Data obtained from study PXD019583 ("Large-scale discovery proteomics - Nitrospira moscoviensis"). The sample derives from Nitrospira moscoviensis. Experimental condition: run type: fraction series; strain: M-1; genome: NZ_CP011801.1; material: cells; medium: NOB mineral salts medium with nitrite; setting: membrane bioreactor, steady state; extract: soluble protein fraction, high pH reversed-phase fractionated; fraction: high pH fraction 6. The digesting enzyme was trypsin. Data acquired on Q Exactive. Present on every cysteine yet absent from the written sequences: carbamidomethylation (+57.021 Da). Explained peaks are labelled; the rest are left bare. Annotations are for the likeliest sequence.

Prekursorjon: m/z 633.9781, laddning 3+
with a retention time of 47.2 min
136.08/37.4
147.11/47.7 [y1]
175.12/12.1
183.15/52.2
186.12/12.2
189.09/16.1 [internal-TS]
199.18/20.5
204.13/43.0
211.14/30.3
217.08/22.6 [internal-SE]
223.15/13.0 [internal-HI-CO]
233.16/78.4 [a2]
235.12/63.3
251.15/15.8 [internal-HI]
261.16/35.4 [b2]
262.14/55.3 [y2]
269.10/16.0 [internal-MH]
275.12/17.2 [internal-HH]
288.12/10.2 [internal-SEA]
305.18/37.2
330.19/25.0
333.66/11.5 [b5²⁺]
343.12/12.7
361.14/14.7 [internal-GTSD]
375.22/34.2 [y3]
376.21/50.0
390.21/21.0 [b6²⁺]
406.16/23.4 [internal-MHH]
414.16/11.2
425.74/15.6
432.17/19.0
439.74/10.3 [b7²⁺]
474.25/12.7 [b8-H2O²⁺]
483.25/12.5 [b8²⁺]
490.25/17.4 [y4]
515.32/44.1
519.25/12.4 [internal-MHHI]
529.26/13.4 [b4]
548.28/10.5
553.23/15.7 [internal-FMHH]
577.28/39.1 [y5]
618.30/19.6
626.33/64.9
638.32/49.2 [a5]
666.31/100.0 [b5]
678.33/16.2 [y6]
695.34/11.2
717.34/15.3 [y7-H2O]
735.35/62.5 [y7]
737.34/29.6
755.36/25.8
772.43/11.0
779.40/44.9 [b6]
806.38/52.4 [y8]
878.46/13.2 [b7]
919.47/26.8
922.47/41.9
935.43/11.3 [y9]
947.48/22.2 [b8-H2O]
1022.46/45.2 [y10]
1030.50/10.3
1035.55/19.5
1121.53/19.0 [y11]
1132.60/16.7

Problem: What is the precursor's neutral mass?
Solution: Applying (m/z − 1.00728) × 3 yields 1898.912 Da.

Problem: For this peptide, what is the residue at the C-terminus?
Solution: K, lysine.

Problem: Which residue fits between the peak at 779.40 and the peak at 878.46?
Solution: A gap of 99.06 fits valine (V), residue mass 99.07.

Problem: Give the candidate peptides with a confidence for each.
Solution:
  LFMHHIVSEAGTSDIDK (confidence 99%)

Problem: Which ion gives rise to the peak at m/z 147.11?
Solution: Peak m/z 147.11 -> y1: the last residue (K), charge 1+.

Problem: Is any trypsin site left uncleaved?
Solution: No, none.

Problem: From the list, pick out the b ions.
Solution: b2, b4, b5, b6, b7 and b8.